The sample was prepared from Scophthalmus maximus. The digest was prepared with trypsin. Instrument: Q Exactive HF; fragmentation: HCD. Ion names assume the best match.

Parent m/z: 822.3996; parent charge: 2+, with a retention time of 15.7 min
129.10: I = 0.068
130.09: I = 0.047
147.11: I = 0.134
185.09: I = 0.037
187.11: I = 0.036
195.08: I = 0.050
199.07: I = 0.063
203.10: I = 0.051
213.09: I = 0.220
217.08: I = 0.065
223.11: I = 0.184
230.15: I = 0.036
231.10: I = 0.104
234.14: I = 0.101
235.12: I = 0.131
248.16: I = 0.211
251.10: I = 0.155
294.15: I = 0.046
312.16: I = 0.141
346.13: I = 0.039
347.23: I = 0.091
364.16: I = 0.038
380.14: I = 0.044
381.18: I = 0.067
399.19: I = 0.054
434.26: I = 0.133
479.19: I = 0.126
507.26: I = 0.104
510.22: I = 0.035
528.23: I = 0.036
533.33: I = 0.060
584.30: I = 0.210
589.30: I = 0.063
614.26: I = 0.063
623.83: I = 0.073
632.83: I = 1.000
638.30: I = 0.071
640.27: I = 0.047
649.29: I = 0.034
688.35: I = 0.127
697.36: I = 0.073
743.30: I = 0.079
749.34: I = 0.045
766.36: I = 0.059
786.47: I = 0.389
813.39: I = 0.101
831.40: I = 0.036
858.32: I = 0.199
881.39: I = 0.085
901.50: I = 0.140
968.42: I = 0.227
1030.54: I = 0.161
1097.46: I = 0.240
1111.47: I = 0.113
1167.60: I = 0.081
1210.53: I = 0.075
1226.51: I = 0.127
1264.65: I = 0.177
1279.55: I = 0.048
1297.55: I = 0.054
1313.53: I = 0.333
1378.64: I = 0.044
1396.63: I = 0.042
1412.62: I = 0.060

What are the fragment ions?
147.11 = y1; 248.16 = y2; 347.23 = y3; 434.26 = y4; 533.33 = y5; 786.47 = y8; 901.50 = y9; 1030.54 = y10; 1167.60 = y11; 584.30 = y11(2+); 1264.65 = y12; 632.83 = y12(2+); 697.36 = y13(2+); 251.10 = b2; 380.14 = b3; 614.26 = b5; 743.30 = b6; 858.32 = b7; 1111.47 = b10; 1210.53 = b11; 649.29 = b12(2+); 1396.63 = b13; 749.34 = b14(2+); 129.10 = y1-18; 130.09 = y1-17; 230.15 = y2-18; 507.26 = y10-17(2+); 623.83 = y12-18(2+); 688.35 = y13-18(2+); 1279.55 = b12-18; 1378.64 = b13-18; 223.11 = a2; 813.39 = precursor-18(2+); 185.09 = int. DP-28; 187.11 = int. VS; 213.09 = int. DP; 235.12 = int. PH; 364.16 = int. EPH; 479.19 = int. PHED

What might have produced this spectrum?
* SYEPHEDPGVVSVTK (confident, 99%)
Probable co-eluting peptide: ETVSEESDQMC(cam)LSK, charge 2, m/z 821.85; its peaks: 231.10 = b2; 234.14 = y2; 638.30 = y5; 881.39 = y7; 968.42 = y8; 1097.46 = y9; 1226.51 = y10; 1313.53 = y11